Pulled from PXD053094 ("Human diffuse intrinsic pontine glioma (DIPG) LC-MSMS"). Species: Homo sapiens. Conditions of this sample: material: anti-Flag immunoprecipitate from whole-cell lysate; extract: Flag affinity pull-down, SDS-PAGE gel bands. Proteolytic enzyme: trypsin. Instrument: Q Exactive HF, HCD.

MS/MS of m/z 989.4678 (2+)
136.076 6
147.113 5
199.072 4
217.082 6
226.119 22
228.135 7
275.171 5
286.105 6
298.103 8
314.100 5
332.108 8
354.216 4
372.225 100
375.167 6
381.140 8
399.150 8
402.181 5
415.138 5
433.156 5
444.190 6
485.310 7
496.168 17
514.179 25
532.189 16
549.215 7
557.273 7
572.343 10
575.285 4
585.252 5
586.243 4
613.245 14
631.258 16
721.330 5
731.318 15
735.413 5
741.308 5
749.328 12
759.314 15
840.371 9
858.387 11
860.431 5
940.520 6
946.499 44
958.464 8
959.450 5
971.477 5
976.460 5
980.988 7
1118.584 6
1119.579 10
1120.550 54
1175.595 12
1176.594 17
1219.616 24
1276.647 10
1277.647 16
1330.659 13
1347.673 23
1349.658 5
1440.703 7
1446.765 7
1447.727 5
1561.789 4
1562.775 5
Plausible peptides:
#1 EADTDVQVC[+71.0371]PNYSIPQK | 0.90
Mods: propionamide on C9
Formula: C84H132N22O31S
Theoretical neutral mass: 1976.9150 Da
Matched intensity: 70%
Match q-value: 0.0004
Order taken from the database: E1-D5, P10-N11
Fragment annotation: y1 = 147.113 | y2 = 275.171 | y3 = 372.225 | y4 = 485.310 | y5 = 572.343 | y6 = 735.413 | y8 = 946.499 | y9 = 1120.550 | y10 = 1219.616 | y11 = 1347.673 | b5 = 532.189 | b6 = 631.258 | b7 = 759.314 | b8 = 858.387 | y3-H2O = 354.216 | y11-NH3 = 1330.659 | b3-H2O = 298.103 | b4-H2O = 399.150 | b5-H2O = 514.179 | b6-H2O = 613.245 | b7-H2O = 741.308 | b8-H2O = 840.371 | a7 = 731.318 | internal-DT-H2O = 199.072 | internal-DT = 217.082 | internal-PQ = 226.119 | internal-VQ = 228.135 | internal-DTD-H2O = 314.100 | internal-DTD = 332.108 | internal-PNY = 375.167 | internal-QVC[+71.0371] = 402.181 | internal-C[+71.0371]PNY = 549.215 | internal-PNYSI = 575.285 | immonium Y = 136.076